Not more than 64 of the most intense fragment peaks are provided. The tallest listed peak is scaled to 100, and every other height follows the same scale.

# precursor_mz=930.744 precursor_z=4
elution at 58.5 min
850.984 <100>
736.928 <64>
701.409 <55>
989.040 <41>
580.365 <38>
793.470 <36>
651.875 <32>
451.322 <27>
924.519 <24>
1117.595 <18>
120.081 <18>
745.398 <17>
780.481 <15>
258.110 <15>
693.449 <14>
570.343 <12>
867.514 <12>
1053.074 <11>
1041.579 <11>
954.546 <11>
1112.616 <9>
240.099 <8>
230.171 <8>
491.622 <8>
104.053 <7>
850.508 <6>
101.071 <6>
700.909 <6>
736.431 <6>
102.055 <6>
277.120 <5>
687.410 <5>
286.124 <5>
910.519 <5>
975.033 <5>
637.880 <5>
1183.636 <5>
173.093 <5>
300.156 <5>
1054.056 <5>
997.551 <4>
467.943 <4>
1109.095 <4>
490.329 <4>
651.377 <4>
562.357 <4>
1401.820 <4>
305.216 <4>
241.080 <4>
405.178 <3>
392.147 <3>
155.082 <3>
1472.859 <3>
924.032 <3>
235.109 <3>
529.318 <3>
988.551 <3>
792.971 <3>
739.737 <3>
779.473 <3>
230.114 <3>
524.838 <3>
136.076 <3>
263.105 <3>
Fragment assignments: 451.322 y1 +K(tmtpro); 580.365 y2 +E; 693.449 y3 +L; 780.481 y4 +S; 867.514 y5 +S; 954.546 y6 +S; 1041.579 y7 +S; 1112.616 y8 +A; 490.329 b3 2+ +(tmtpro)-EK(tmtpro)L; 570.343 b4 2+ +C(cam); 651.875 b5 2+ +Y; 1401.820 b6 +V; 701.409 b6 2+; 1472.859 b7 +A; 736.928 b7 2+; 793.470 b8 2+ +L; 850.984 b9 2+ +D; 924.519 b10 2+ +F; 989.040 b11 2+ +E; 1053.074 b12 2+ +Q; 1117.595 b13 2+ +E; 562.357 y2-H2O; 155.082 int. AT-H2O; 173.093 int. AT; 230.114 int. AAS; 235.109 int. DF-CO; 240.099 int. EQ-H2O; 258.110 int. EQ; 263.105 int. DF; 277.120 int. FE; 300.156 int. ALD; 392.147 int. DFE; 405.178 int. FEQ; 101.071 imm. Q; 102.055 imm. E; 104.053 imm. M; 120.081 imm. F; 136.076 imm. Y; 305.216 cleaved tag
First choice: (tmtpro)-EK(tmtpro)LC(cam)YVALDFEQEMATAASSSSLEK(tmtpro) 99%
Observed mass: 3718.947 Da

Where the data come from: Organism: Mus musculus. Conditions of this sample: material: medial prefrontal cortex. The digestion used trypsin. Instrument = Orbitrap Fusion Lumos.